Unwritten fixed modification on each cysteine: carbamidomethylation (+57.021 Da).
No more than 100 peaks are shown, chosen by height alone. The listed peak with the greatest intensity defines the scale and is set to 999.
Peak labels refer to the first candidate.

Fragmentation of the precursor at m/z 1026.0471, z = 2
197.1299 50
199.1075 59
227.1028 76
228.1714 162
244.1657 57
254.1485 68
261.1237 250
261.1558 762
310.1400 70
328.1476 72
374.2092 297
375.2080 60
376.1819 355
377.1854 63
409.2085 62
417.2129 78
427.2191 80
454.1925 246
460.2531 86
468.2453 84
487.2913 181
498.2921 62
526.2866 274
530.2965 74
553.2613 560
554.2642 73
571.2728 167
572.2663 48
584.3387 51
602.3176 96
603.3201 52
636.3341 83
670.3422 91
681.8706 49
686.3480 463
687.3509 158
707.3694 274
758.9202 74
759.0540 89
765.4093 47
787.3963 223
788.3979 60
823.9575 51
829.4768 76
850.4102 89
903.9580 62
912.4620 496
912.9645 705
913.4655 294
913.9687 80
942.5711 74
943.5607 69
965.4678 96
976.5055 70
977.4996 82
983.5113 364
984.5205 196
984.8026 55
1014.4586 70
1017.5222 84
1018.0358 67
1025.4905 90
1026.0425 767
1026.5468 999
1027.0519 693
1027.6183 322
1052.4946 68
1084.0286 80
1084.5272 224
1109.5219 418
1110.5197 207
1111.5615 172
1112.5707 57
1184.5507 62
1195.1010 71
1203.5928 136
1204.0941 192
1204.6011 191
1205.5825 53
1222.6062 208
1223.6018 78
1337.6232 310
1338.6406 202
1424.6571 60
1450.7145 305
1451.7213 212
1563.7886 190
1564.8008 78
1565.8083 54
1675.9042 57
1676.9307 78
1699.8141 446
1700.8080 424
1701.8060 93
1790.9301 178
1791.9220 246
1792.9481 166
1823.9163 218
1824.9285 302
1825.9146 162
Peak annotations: 261.1558 is y2 +NK, 376.1819 is y3 +N[+0.9840], 636.3341 is y5 +FL, 965.4678 is y9, 1052.4946 is y10 +S, 1109.5219 is y11 +G, 1222.6062 is y12 +L, 1337.6232 is y13 +D, 1450.7145 is y14 +I, 1563.7886 is y15 +I, 1823.9163 is y17 +PY, 912.4620 is y17^2+, 976.5055 is y18^2+ +K, 228.1714 is b2 +VK, 829.4768 is b7, 942.5711 is b8 +L, 1675.9042 is b16, 1790.9301 is b17 +N[+0.9840], 1205.5825 is y12-NH3, 584.3387 is b5-NH3, 1017.5222 is precursor-NH3^2+, 1026.0425 is precursor^2+, 374.2092 is PYI internal, 487.2913 is PYII internal, 602.3176 is PYIID internal, 377.1854 is y3 iso1, 603.3201 is PYIID internal iso1, 912.9645 is y17^2+ iso1, 913.4655 is y17^2+ iso2, 913.9687 is y17^2+ iso3, 1026.5468 is precursor^2+ iso1, 1027.0519 is precursor^2+ iso2, 1110.5197 is y11 iso1, 1223.6018 is y12 iso1, 1451.7213 is y14 iso1, 1564.8008 is y15 iso1, 1565.8083 is y15 iso2, 1791.9220 is b17 iso1, 1824.9285 is y17 iso1
Peptide call: VKPYIIDLGSGNGTFLN[+0.9840]NK (99%)
PTMs: deamidation on N17
Precursor mass error: +3.0 ppm
Share of listed intensity explained: 53%
Source protein: Smad nuclear-interacting protein 1 (SNIP1, Q8TAD8)
Neutral mass: 2050.080 Da

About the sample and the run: Sampled organism(s): Homo sapiens. The sample: strain: U2OS; treatment: hydroxyurea; time: 24 h; extract: His10-SUMO-2 conjugate purification (denaturing). The protease used was trypsin. The fragmentation method was HCD.